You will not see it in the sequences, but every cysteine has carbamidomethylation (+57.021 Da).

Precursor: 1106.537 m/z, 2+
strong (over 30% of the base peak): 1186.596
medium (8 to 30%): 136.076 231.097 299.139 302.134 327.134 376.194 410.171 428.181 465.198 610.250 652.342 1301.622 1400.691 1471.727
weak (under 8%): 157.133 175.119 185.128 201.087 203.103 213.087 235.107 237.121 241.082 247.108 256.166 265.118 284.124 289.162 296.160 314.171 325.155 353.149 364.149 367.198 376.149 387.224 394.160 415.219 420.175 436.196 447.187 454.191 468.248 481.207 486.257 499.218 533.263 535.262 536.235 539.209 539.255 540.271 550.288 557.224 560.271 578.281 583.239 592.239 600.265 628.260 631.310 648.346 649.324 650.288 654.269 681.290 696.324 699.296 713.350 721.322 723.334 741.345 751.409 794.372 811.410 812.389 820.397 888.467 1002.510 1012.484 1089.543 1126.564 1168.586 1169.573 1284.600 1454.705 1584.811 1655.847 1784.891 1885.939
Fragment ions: 136.08: immonium Y, 157.13: internal-AI-CO, 175.12: y1, 185.13: internal-AI, 201.09: internal-EA, 203.10: internal-TE-CO, 213.09: internal-DP, 231.10: internal-TE, 237.12: internal-YT-CO, 247.11: internal-YT-H2O, 256.17: internal-AIA, 265.12: internal-YT, 284.12: internal-TEA-H2O, 289.16: y2, 296.16: internal-EAI-H2O, 299.14: a2, 302.13: internal-TEA, 314.17: internal-EAI, 327.13: b2, 376.15: internal-YTE-H2O, 376.19: y3, 394.16: internal-YTE, 410.17: b3-H2O, 415.22: internal-TEAI, 428.18: b3, 436.20: internal-PSNH, 465.20: internal-YTEA, 535.26: internal-PSNHV, 539.21: b4-H2O, 539.26: y4, 557.22: b4, 600.27: a5, 610.25: b5-H2O, 628.26: b5, 648.35: internal-PSNHVL, 652.34: y5, 713.35: a6, 723.33: b6-H2O, 741.35: b6, 751.41: y6, 794.37: b7-H2O, 812.39: b7, 888.47: y7, 1002.51: y8, 1089.54: y9, 1168.59: y10-H2O, 1169.57: y10-NH3, 1186.60: y10, 1284.60: y11-NH3, 1301.62: y11, 1400.69: y12, 1454.71: y13-NH3, 1471.73: y13, 1584.81: y14, 1655.85: y15, 1784.89: y16, 1885.94: y17
Call: YYTEAIAVDPSNHVLYSNR (prob. 0.99)
Elemental formula: C99H146N26O32
Monoisotopic mass: 2211.0596 Da
Intensity explained: 86%
Bonds covered: 17 of 18
Observed mass: 2211.059 Da

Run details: The study covers Spodoptera frugiperda and Trichoplusia ni. Sample details: strain: Sf21; material: cells; extract: tryptic peptides, high pH reversed-phase prefractionated; method: MaxQuant Andromeda peak list, HCD FTMS. Digestion protease: trypsin. Where isotope peaks gave a fragment's charge, it was converted to its singly charged m/z.